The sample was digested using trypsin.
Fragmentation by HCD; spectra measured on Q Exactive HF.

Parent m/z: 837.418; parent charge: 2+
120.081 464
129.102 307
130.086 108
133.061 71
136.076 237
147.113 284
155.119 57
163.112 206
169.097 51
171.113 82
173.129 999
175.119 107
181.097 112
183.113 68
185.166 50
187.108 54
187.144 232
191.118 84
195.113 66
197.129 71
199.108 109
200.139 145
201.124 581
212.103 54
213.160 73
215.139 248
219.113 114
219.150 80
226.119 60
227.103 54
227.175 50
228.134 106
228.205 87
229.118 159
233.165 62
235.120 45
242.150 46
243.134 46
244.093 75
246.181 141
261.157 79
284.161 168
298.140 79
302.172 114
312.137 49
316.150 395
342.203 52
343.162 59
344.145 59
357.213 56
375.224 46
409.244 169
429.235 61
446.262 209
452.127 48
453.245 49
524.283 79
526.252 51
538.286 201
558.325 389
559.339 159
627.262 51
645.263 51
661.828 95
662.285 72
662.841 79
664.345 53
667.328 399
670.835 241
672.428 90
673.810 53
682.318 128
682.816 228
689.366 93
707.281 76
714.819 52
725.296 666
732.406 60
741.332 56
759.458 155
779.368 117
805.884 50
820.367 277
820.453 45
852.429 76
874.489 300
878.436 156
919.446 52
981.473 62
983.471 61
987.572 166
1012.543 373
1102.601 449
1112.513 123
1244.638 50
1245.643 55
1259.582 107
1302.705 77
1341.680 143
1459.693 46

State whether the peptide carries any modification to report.
No, there is none to report.

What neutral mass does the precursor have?
It is 1672.821 Da, since (m/z − 1.00728) × 2 gives that value.

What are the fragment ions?
ion	m/z
y1+	147.113
y6+	558.325
y7+	689.366
y8+	852.429
y9+	981.473
y10+	1112.513
y11+	1259.582
y13+	1459.693
b2+	215.139
b3+	302.172
y1-H2O+	129.102
y1-NH3+	130.086
b2-H2O+	197.129
b3-H2O+	284.161
a2+	187.144
internal-PGG	212.103
Imm-F	120.081
Imm-Y	136.076

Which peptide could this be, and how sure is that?
TLSIFMEYMPGGSIK (almost certain)

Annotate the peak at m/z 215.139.
Peak m/z 215.139 -> b2+: the first 2 residues (TL), charge 1+.

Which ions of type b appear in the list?
b2 and b3.

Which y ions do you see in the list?
y1, y6, y7, y8, y9, y10, y11 and y13.

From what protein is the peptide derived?
Mitogen-activated protein kinase kinase kinase 2 (MAP3K2, Q9Y2U5), residues 432 to 446.